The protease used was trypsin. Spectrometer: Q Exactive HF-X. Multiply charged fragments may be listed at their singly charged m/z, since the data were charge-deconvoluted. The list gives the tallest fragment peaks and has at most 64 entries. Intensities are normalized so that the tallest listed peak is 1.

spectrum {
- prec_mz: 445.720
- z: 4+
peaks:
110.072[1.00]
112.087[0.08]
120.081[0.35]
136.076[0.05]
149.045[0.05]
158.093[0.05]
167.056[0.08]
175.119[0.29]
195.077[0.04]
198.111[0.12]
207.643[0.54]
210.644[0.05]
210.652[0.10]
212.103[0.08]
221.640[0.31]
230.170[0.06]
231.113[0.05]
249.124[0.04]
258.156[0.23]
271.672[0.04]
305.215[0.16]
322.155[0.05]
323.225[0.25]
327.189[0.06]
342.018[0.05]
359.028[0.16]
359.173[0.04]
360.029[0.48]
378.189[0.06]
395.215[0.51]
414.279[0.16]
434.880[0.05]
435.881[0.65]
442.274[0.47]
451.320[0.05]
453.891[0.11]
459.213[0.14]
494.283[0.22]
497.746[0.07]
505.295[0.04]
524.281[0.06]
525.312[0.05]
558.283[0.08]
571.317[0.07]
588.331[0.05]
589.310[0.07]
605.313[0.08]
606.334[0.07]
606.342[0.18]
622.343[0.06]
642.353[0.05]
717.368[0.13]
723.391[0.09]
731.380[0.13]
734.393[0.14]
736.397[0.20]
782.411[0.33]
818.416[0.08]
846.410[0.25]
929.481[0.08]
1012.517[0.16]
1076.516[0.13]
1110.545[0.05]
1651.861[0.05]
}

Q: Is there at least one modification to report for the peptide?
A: Reportable modification: yes; a TMTpro tag on the N-terminus, oxidation on M2 and oxidation on M10.

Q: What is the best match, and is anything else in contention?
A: [TMTpro]-HM[Oxidation]QEFTQVHM[Oxidation]R 99%

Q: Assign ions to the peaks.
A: 175.119 -> y1, 322.155 -> y2, 459.213 -> y3, 558.283 -> y4, 442.274 -> b1, 221.640 -> b1 2+, 589.310 -> b2, 717.368 -> b3, 846.410 -> b4, 158.093 -> y1-NH3, 258.156 -> y2-CH4SO, 395.215 -> y3-CH4SO, 494.283 -> y4-CH4SO, 622.343 -> y5-CH4SO, 723.391 -> y6-CH4SO, 525.312 -> b2-CH4SO, 782.411 -> b4-CH4SO, 929.481 -> b5-CH4SO, 1076.516 -> b6-H2O, 414.279 -> a1, 818.416 -> a4, 110.072 -> imm(H), 112.087 -> imm(R-NH3), 120.081 -> imm(F), 305.215 -> whole tag